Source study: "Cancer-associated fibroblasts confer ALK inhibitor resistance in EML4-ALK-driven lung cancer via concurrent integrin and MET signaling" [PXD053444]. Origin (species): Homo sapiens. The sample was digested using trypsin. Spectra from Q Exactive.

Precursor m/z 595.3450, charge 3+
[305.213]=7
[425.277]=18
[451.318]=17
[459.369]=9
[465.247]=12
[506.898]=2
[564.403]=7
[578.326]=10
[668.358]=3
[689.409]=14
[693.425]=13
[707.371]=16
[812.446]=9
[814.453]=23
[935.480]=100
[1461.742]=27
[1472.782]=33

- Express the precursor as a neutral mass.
  A neutral mass of 1783.013 Da follows from (m/z − 1.00728) × 3.

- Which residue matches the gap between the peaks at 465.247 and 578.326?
  The residue mass of leucine or isoleucine (L/I) is 113.084, which matches the gap of 113.079.

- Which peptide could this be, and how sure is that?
  [TMTpro]-C[Carbamidomethyl]IELDERLK[TMTpro] (confident)

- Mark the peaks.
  {"305.213": "tag ion", "425.277": "y(4)++", "451.318": "y(1)", "465.247": "b(1)", "564.403": "y(2)", "578.326": "b(2)", "707.371": "b(3)", "935.480": "b(5)"}

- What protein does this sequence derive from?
  COP9 signalosome complex subunit 3 (COPS3, Q9UNS2), residues 383 to 391.

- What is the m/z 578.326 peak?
  That's b(2) at m/z 578.326, in other words the first 2 residues (CI), charge 1+.

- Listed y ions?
  y1, y2 and y4.

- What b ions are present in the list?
  b1, b2, b3 and b5.